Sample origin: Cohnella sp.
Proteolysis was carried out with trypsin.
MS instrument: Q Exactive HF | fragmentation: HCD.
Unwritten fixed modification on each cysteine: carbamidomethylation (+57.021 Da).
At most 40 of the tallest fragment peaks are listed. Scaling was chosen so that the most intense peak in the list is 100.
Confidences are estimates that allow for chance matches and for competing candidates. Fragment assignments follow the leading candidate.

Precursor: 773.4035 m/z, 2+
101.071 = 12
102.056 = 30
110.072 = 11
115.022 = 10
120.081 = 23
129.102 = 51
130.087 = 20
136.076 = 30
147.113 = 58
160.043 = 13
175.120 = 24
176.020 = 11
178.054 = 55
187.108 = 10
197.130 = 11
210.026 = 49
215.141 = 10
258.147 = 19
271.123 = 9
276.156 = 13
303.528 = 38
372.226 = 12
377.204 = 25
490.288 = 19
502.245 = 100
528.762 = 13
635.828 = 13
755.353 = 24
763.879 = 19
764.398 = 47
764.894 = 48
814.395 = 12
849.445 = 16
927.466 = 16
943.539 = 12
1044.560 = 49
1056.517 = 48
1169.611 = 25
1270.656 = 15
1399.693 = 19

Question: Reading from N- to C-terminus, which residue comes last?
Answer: Lysine (K)

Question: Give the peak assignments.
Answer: [(147.113, "y1"), (276.156, "y2"), (377.204, "y3"), (490.288, "y4"), (1044.560, "y9"), (502.245, "b4"), (814.395, "b7"), (927.466, "b8"), (1056.517, "b9"), (528.762, "b9++"), (1169.611, "b10"), (1270.656, "b11"), (635.828, "b11++"), (1399.693, "b12"), (129.102, "y1-H2O"), (130.087, "y1-NH3"), (258.147, "y2-H2O"), (271.123, "b2-NH3"), (764.398, "parent-H2O++"), (764.894, "parent-NH3++"), (197.130, "int(TL-H2O)"), (215.141, "int(TL)"), (102.056, "Imm-E")]

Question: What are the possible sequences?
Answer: MRVDPNTLELTEK
Probability correct: 0.99

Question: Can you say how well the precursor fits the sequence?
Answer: Theoretical m/z = 773.4007, thus error = +3.6 ppm.

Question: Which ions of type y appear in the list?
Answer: y1, y2, y3, y4 and y9.

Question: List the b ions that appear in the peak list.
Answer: b4, b7, b8, b9, b10, b11 and b12.

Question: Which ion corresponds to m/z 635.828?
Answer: m/z 635.828: b11++, the first 11 residues (MRVDPNTLELT), charge 2+.